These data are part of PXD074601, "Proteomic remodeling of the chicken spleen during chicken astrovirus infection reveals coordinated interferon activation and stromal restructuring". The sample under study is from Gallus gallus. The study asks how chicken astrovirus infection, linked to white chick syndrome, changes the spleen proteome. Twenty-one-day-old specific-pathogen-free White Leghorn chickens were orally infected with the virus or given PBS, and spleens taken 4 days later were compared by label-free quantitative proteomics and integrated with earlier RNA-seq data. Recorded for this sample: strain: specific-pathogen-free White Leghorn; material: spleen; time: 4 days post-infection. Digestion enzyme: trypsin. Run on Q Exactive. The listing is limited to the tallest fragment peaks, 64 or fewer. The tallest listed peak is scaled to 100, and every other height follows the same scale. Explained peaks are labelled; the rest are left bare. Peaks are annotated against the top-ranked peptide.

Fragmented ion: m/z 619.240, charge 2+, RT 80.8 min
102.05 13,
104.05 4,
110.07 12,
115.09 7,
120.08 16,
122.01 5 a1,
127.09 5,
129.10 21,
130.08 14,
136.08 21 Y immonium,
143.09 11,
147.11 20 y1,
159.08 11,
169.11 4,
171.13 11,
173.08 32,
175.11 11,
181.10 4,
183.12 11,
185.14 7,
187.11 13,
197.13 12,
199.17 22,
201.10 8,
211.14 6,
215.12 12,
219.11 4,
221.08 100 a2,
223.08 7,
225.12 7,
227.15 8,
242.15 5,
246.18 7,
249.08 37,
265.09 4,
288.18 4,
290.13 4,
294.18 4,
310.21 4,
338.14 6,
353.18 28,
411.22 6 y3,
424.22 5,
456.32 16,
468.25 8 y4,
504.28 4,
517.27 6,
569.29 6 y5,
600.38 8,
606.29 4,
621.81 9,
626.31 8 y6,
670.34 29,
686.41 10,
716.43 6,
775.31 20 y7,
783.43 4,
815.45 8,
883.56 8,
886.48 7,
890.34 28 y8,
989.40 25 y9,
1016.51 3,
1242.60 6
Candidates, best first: {"C(+45.99)VVDC(+45.99)GTGYTK": "99%"}
Modified residues: methylthio (MMTS) blocking on C1 and methylthio (MMTS) blocking on C5
Cleavages seen: 8 of 10
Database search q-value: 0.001
From protein: Actin-related protein 3 (ACTR3, Q90WD0)
Protein positions: 8-18
Taxon: Gallus gallus
Specificity: one end was not made by the enzyme
Order not fixed by the main ion series: C1-V2, Y9-T10